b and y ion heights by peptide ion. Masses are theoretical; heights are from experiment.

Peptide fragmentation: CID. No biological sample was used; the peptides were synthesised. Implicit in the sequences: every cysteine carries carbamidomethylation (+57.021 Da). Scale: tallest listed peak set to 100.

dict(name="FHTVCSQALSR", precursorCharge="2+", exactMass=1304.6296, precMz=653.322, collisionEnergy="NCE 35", ms2=[(262.151,2,"y2"),(285.135,52,"b2"),(375.235,5,"y3"),(386.182,11,"b3"),(446.272,5,"y4"),(466.208,2,"b8^2"),(485.251,5,"b4"),(522.750,2,"b9^2"),(566.266,5,"b10^2"),(574.331,5,"y5"),(579.788,16,"y10^2"),(645.281,100,"b5"),(661.363,9,"y6"),(821.393,27,"y7"),(860.372,5,"b7"),(920.462,34,"y8"),(931.409,2,"b8"),(1021.510,80,"y9"),(1044.493,7,"b9"),(1131.525,2,"b10")])

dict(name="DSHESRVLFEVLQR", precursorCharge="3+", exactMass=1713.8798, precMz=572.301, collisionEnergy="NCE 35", ms2=[(175.119,11,"y1"),(303.178,11,"y2"),(340.125,11,"b3"),(356.654,26,"b6^2"),(396.224,7,"y6^2"),(406.188,41,"b7^2"),(416.262,33,"y3"),(462.730,41,"b8^2"),(469.168,11,"b4"),(502.300,11,"y8^2"),(515.330,52,"y4"),(536.265,44,"b9^2"),(556.200,11,"b5"),(580.351,7,"y9^2"),(600.786,37,"b10^2"),(623.867,67,"y10^2"),(644.373,44,"y5"),(650.320,33,"b11^2"),(688.388,100,"y11^2"),(706.862,7,"b12^2"),(712.301,7,"b6"),(756.918,59,"y12^2"),(770.891,11,"b13^2"),(791.441,63,"y6"),(800.434,22,"y13^2"),(811.369,11,"b7"),(904.525,11,"y7"),(924.453,11,"b8")])

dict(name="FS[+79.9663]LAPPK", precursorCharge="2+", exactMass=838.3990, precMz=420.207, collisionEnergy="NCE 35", ms2=[(147.113,3,"y1"),(244.166,7,"y2"),(315.074,12,"b2"),(341.218,100,"y3"),(412.255,15,"y4"),(428.158,6,"b3"),(499.195,53,"b4"),(525.340,17,"y5"),(596.248,3,"b5"),(692.338,6,"y6"),(693.301,4,"b6")])

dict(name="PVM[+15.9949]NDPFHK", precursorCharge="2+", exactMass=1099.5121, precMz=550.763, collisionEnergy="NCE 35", ms2=[(197.128,6,"b2"),(284.172,4,"y2"),(344.164,8,"b3"),(431.240,1,"y3"),(452.703,13,"y7^2"),(458.207,3,"b4"),(477.711,10,"b8^2"),(502.237,12,"y8^2"),(528.293,100,"y4"),(573.234,76,"b5"),(643.320,3,"y5"),(757.363,9,"y6"),(817.355,7,"b7"),(904.398,24,"y7"),(954.414,9,"b8"),(1003.467,2,"y8")])

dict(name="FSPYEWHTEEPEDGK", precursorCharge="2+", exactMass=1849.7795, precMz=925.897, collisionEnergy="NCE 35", ms2=[(319.161,3,"y3"),(545.257,24,"y5"),(624.266,4,"b5"),(674.299,7,"y6"),(803.342,7,"y7"),(808.847,100,"y13^2"),(810.346,8,"b6"),(852.844,8,"b14^2"),(904.389,17,"y8"),(947.405,7,"b7"),(1041.448,19,"y9"),(1048.452,4,"b8"),(1177.495,8,"b9"),(1227.528,18,"y10"),(1306.537,25,"b10"),(1356.570,6,"y11"),(1519.634,2,"y12"),(1532.633,3,"b12"),(1616.686,2,"y13"),(1647.660,13,"b13")])

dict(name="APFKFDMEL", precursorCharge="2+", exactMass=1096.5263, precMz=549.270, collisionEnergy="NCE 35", ms2=[(169.097,3,"b2"),(261.145,8,"y2"),(316.166,3,"b3"),(392.185,5,"y3"),(419.202,4,"b7^2"),(444.261,6,"b4"),(465.225,7,"y7^2"),(483.723,100,"b8^2"),(507.212,3,"y4"),(513.752,59,"y8^2"),(591.329,3,"b5"),(654.280,4,"y5"),(706.356,12,"b6"),(782.375,6,"y6"),(837.396,29,"b7"),(929.444,19,"y7"),(966.439,46,"b8"),(1026.496,2,"y8")])

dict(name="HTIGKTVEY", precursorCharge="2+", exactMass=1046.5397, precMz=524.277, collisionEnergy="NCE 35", ms2=[(182.081,11,"y1"),(239.114,48,"b2"),(269.161,4,"b5^2"),(311.124,10,"y2"),(352.198,11,"b3"),(369.219,4,"b7^2"),(405.224,2,"y7^2"),(409.219,6,"b4"),(410.192,16,"y3"),(433.740,57,"b8^2"),(455.748,3,"y8^2"),(511.240,6,"y4"),(537.314,7,"b5"),(638.362,4,"b6"),(639.335,3,"y5"),(696.356,30,"y6"),(737.430,25,"b7"),(809.440,100,"y7"),(866.473,7,"b8"),(910.488,40,"y8")])

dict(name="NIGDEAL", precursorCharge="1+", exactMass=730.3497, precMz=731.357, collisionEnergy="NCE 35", ms2=[(228.134,4,"b2"),(285.156,2,"b3"),(332.182,2,"y3"),(400.183,15,"b4"),(447.209,4,"y4"),(504.230,20,"y5"),(529.225,60,"b5"),(600.262,100,"b6"),(617.314,16,"y6")])